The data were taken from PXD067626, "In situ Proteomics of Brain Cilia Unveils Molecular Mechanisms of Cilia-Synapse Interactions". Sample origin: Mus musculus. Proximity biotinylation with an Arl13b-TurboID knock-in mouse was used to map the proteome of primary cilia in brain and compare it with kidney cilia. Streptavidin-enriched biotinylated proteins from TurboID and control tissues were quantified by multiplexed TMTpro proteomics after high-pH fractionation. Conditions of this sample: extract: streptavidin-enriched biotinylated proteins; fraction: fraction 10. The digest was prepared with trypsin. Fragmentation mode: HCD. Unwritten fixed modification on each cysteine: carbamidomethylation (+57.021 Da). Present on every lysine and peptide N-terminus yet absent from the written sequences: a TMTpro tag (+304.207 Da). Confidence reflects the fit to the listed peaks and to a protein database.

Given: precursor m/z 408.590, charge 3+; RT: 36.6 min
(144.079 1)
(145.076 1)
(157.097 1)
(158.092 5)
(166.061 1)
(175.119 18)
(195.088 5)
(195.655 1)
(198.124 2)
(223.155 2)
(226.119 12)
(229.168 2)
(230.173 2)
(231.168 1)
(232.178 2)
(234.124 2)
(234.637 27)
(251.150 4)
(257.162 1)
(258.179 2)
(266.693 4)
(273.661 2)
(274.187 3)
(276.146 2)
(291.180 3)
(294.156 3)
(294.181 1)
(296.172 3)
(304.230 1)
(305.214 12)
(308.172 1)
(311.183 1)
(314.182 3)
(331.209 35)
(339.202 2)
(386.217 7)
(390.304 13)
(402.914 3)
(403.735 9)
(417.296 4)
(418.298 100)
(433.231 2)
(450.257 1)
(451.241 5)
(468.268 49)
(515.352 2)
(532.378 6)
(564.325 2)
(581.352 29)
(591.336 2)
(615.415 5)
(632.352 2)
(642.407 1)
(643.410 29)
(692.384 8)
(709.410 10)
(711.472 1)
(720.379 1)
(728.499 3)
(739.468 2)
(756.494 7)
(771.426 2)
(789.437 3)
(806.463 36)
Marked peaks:
ion	m/z
internal GV	157.10
y1-17	158.09
y1	175.12
internal HG	195.09
internal PQ-28	198.12
internal LH-28	223.16
internal PQ	226.12
y4^2	234.64
internal LH	251.15
y2-17	257.16
y2	274.19
y5^2	291.18
internal HGV	294.16
cleaved tag	305.21
internal LHG	308.17
y3-17	314.18
y3	331.21
internal PQL	339.20
a1	390.30
p-17^3	402.91
y7^2	403.74
b1	418.30
y4-18	450.26
y4-17	451.24
y4	468.27
b2	515.35
y5-17	564.33
y5	581.35
a3	615.42
internal PQLHGV	632.35
b3	643.41
y6-17	692.38
y6	709.41
a4	728.50
b4-17	739.47
b4	756.49
y7-17	789.44
y7	806.46
Putative peptide: LPQLHGVR
Reliability: 99%
Chemical formula: C49[13C]7H95N15[15N]2O13 | Theoretical neutral mass: 1222.7471 Da | Bonds covered: 7 of 7 | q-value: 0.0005 | From protein: ORM1-like protein 3 (Ormdl3, Q9CPZ6) | Protein's organism: Mus musculus | Residues the ladder does not order: none